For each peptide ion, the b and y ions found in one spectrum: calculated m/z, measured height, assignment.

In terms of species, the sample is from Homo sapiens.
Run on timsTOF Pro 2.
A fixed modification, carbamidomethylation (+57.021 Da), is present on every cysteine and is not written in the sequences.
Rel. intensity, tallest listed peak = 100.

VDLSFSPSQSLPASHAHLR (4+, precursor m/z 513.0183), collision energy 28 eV
396.217: 37 <y7^2>, 425.262: 44 <y3>, 444.744: 100 <y8^2>, 496.299: 41 <y4>, 501.286: 69 <y9^2>, 544.802: 64 <y10^2>, 633.358: 39 <y5>, 649.319: 24 <b6>
652.347: 49 <y12^2>, 700.873: 75 <y13^2>, 720.390: 64 <y6>, 744.389: 54 <y14^2>, 746.372: 48 <b7>, 791.427: 26 <y7>, 881.431: 27 <b17^2>, 888.480: 43 <y8>
1001.564: 47 <y9>

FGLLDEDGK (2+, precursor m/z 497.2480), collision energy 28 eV
204.134: 50 <y2>, 318.181: 27 <b3>, 319.161: 72 <y3>, 448.204: 59 <y4>, 546.292: 22 <b5>, 563.231: 100 <y5>, 676.315: 72 <y6>, 789.399: 57 <y7>
846.420: 96 <y8>, 847.383: 42 <b8>

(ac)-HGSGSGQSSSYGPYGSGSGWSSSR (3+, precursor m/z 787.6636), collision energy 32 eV
262.151: 62 <y2>, 349.183: 36 <y3>, 381.152: 39 <b4>, 436.215: 84 <y4>, 455.704: 42 <y9^2>, 484.215: 81 <y10^2>, 525.205: 100 <b6>, 567.726: 37 <b12^2>
614.273: 93 <y12^2>, 616.252: 48 <b13^2>, 622.294: 13 <y5>, 679.316: 28 <y6>, 697.784: 44 <b14^2>, 726.295: 64 <b15^2>, 766.348: 36 <y7>, 798.321: 37 <b17^2>
823.369: 83 <y8>, 910.401: 51 <y9>, 963.388: 58 <b20^2>, 967.423: 40 <y10>, 1019.430: 13 <y21^2>, 1050.420: 48 <b22^2>, 1130.486: 17 <y11>, 1134.445: 40 <b12>
1227.539: 32 <y12>, 1394.561: 26 <b14>

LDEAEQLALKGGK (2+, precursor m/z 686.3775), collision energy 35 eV
261.156: 95 <y3>, 358.161: 59 <b3>, 389.251: 70 <y4>, 429.198: 31 <b4>, 502.335: 100 <y5>, 558.241: 77 <b5>, 573.372: 80 <y6>, 686.299: 64 <b6>
686.456: 70 <y7>, 799.383: 77 <b7>, 814.515: 68 <y8>, 870.420: 49 <b8>, 943.557: 60 <y9>, 983.504: 57 <b9>, 1014.594: 99 <y10>, 1143.637: 14 <y11>
1168.621: 32 <b11>, 1258.664: 48 <y12>

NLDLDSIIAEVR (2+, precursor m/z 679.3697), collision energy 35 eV
228.134: 68 <b2>, 343.161: 98 <b3>, 456.245: 61 <b4>, 571.272: 100 <b5>, 658.304: 23 <b6>, 787.467: 46 <y7>, 902.494: 19 <y8>, 1015.578: 35 <y9>
1084.552: 83 <b10>, 1130.605: 62 <y10>, 1243.689: 18 <y11>

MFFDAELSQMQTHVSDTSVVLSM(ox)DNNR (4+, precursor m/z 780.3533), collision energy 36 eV
403.205: 100 <y3>, 426.185: 81 <b3>, 433.195: 58 <y7^2>, 518.232: 57 <y4>, 541.212: 45 <b4>, 612.249: 22 <b5>, 665.267: 65 <y5>, 741.291: 19 <b6>
752.299: 36 <y6>, 833.374: 13 <b14^2>, 845.397: 53 <y15^2>, 854.375: 25 <b7>, 865.383: 92 <y7>, 876.890: 58 <b15^2>, 895.921: 42 <y16^2>, 934.403: 97 <b16^2>
941.407: 27 <b8>, 964.452: 26 <y8>, 984.927: 51 <b17^2>, 1028.443: 47 <b18^2>, 1063.520: 44 <y9>, 1069.466: 24 <b9>, 1077.977: 39 <b19^2>, 1133.015: 53 <y20^2>
1200.506: 9 <b10>, 1328.565: 18 <b11>